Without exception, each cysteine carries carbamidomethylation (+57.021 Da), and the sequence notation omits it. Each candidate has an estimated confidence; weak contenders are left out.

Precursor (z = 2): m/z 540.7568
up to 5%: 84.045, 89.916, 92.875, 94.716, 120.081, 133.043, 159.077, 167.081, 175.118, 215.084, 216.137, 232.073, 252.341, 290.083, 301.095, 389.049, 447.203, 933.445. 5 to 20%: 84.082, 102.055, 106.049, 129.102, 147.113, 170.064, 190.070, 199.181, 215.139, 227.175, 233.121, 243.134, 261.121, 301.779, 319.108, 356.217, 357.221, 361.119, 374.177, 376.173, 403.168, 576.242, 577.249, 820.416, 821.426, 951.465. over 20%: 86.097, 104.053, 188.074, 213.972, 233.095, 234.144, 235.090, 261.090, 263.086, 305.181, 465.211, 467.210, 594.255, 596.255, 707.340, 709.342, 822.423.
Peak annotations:
* 84.045 = Imm-E-H2O
* 84.082 = Imm-K-NH3
* 86.097 = Imm-L/I
* 102.055 = Imm-E
* 104.053 = Imm-M
* 129.102 = y1-H2O
* 133.043 = Imm-C(cam)
* 147.113 = y1
* 159.077 = internal-AS
* 199.181 = internal-LL-CO
* 215.139 = internal-EL-CO
* 216.137 = y2-H2O
* 227.175 = internal-LL
* 232.073 = internal-CA
* 233.095 = a2
* 234.144 = y2
* 243.134 = internal-EL
* 261.090 = b2
* 301.095 = internal-CAS-H2O
* 305.181 = y3
* 319.108 = internal-CAS
* 356.217 = internal-ELL
* 361.119 = internal-ECA
* 374.177 = b3
* 447.203 = y4-H2O
* 465.211 = y4
* 576.242 = y5-H2O
* 594.255 = y5
* 707.340 = y6
* 820.416 = y7
Possible peptides:
#1 MELLECASK (confidence 0.99)
PTMs: only the fixed ones
Molecular formula: C44H77N11O16S2
Calculated mass: 1079.4991 Da
Error: -0.1 ppm
Share of listed intensity explained: 58%
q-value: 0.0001
Organism: Mus musculus
Neutral mass: 1079.499 Da

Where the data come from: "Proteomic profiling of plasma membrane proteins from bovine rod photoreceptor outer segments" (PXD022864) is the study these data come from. The study's record names Bos taurus and Mus musculus. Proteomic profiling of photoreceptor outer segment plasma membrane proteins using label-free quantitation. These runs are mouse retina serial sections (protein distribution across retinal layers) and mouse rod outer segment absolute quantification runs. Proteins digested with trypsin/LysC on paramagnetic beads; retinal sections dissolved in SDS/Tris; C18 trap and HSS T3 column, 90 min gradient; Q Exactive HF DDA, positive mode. Experimental condition: material: retina serial section; section number: 3. The protease used was trypsin. MS/MS on Q Exactive HF, fragmentation by HCD.